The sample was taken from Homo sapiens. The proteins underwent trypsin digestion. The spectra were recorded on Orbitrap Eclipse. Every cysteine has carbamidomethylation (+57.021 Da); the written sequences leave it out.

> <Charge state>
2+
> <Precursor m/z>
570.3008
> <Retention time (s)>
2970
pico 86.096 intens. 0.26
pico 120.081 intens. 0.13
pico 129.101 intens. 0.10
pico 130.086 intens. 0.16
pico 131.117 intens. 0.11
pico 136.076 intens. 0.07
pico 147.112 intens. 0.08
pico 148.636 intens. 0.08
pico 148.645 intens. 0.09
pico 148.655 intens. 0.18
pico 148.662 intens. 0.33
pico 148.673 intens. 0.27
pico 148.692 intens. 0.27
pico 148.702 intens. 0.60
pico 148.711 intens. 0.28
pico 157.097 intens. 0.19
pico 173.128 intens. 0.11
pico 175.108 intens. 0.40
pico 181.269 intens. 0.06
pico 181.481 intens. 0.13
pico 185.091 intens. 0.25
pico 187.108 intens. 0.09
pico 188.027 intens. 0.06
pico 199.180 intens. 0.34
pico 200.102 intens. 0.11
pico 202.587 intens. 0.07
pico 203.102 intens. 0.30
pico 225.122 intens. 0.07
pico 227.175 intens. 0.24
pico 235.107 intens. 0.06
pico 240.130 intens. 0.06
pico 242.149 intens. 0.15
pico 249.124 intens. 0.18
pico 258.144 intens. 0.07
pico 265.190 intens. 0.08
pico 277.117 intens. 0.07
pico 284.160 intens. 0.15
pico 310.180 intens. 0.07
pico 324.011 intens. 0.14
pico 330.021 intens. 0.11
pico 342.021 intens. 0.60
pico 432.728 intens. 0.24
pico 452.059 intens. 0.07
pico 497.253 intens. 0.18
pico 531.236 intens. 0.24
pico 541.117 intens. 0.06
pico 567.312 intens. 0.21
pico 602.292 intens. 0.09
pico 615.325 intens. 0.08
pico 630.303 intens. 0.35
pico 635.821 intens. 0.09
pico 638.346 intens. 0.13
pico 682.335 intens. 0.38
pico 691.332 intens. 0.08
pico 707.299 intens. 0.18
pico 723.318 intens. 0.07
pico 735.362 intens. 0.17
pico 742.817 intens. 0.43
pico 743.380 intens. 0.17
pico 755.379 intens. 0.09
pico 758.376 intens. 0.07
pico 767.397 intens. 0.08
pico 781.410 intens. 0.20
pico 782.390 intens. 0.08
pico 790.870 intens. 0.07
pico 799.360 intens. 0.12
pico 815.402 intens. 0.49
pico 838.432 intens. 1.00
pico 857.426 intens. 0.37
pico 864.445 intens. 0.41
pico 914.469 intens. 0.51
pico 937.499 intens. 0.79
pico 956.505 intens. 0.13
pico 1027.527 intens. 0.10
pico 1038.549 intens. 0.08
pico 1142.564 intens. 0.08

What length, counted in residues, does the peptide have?
It has 11 residues.

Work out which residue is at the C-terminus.
Lysine (K).

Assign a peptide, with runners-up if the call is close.
TTVGVDGSLYK, very strong, 99%

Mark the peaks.
86.096 is imm L/I | 129.101 is y1-18 | 130.086 is y1-17 | 136.076 is imm Y | 147.112 is y1 | 175.108 is a2 | 185.091 is b2-18 | 203.102 is b2 | 258.144 is internal TVG | 284.160 is y5^2 | 310.180 is y2 | 567.312 is y5 | 630.303 is b7 | 682.335 is y6 | 781.410 is y7 | 838.432 is y8 | 937.499 is y9 | 1038.549 is y10
Further peaks fit a co-eluting peptide: LQAQQDAVNIVCHSK/3 at m/z 570.96, with 242.149 is b2 | 531.236 is y4 | 743.380 is y6 | 857.426 is y7 | 1027.527 is y9 | 1142.564 is y10